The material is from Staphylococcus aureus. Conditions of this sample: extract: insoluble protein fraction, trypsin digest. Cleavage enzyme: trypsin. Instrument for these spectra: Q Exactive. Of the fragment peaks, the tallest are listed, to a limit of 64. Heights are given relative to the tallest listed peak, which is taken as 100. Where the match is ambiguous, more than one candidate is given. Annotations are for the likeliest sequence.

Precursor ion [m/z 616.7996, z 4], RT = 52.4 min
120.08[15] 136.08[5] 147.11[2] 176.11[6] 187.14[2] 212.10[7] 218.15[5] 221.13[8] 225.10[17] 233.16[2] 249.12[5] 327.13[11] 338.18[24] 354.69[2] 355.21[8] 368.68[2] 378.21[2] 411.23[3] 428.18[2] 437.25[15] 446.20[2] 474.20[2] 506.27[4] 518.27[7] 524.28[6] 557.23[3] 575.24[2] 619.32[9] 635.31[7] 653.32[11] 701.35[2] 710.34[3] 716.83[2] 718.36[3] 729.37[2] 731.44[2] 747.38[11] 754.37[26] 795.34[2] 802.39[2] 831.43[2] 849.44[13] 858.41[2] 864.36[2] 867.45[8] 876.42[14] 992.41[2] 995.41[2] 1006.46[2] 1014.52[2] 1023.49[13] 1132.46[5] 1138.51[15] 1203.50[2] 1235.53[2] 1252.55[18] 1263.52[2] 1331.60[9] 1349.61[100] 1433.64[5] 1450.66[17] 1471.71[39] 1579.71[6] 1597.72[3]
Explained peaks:
mz,ion
147.11,y1
218.15,y2
355.21,y3
518.27,y4
619.32,y5
747.38,y6
876.42,y7
1023.49,y8
1138.51,y9
1252.55,y10
1349.61,y11
1450.66,y12
1597.72,y13
225.10,b2
338.18,b3
437.25,b4
524.28,b5
653.32,b6
754.37,b7
867.45,b8
1014.52,b9
729.37,y6-H2O
858.41,y7-H2O
1006.46,y8-NH3
1235.53,y10-NH3
1331.60,y11-H2O
716.83,y12-H2O++
1579.71,y13-H2O
506.27,b5-H2O
635.31,b6-H2O
368.68,b7-H2O++
849.44,b8-H2O
212.10,internal PN
221.13,internal FT-CO
249.12,internal FT
327.13,internal PND
428.18,internal TPND
474.20,internal PNDF
120.08,immonium F
136.08,immonium Y
Proposed peptides:
  SHIVSETIFTPNDFEQTYHAK (prob. 99%)
Theoretical neutral mass: 2463.1707 Da | Backbone bonds with an ion: 19 of 20 | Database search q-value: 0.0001 | Source protein: 4,4'-diapophytoene desaturase (4,4'-diaponeurosporene-forming) (crtN, Q99R76) | Position in protein: 418-438 | Observed mass: 2463.169 Da